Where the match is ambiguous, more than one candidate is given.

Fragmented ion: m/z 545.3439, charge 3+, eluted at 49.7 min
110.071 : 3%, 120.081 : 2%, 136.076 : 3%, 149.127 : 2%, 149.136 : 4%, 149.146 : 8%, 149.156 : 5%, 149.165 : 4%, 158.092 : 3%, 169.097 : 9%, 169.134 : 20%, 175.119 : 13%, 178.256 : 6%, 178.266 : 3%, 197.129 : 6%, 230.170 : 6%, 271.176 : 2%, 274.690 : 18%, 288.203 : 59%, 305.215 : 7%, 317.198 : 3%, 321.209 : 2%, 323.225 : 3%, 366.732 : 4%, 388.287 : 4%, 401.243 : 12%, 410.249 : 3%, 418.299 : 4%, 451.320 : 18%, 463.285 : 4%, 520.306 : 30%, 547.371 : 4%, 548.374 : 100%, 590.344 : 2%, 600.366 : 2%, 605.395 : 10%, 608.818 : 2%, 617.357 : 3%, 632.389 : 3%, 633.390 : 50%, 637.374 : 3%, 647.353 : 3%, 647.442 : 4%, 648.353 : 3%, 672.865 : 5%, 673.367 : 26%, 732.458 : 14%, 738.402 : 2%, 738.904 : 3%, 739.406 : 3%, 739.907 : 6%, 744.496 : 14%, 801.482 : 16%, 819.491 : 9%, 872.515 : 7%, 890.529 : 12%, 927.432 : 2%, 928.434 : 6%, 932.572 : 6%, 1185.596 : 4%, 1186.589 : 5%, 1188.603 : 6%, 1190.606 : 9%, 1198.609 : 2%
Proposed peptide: (tmtpro)-GTGIVSAPVPK(tmtpro) (prob. 0.99)
Modified residues: a TMTpro tag on the N-terminus and a TMTpro tag on K11
Calculated monoisotopic mass: 1633.0060 Da
Share of listed intensity explained: 56%
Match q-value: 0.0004
Source protein: Small ribosomal subunit protein uS5 (Rps2, P25444)
Residues: 201-211
Taxon: Mus musculus
Observed mass: 1633.010 Da
Peak labels:
451.320 → y(1)
548.374 → y(2)
274.690 → y(2)²⁺
647.442 → y(3)
744.496 → y(4)
463.285 → b(2)
520.306 → b(3)
633.390 → b(4)
732.458 → b(5)
819.491 → b(6)
890.529 → b(7)
801.482 → b(6)-H2O
872.515 → b(7)-H2O
605.395 → a(4)
169.097 → internal AP
169.134 → internal PV-CO
197.129 → internal PV
305.215 → whole tag

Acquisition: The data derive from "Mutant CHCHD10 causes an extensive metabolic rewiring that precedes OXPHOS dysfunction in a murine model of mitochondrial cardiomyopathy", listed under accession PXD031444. This one is from Mus musculus. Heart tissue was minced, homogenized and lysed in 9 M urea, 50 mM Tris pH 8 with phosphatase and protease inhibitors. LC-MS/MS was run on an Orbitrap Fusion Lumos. Experimental condition: material: heart. Digested with trypsin. Mass spectrometer: Orbitrap Fusion Lumos. Fragmentation method: HCD.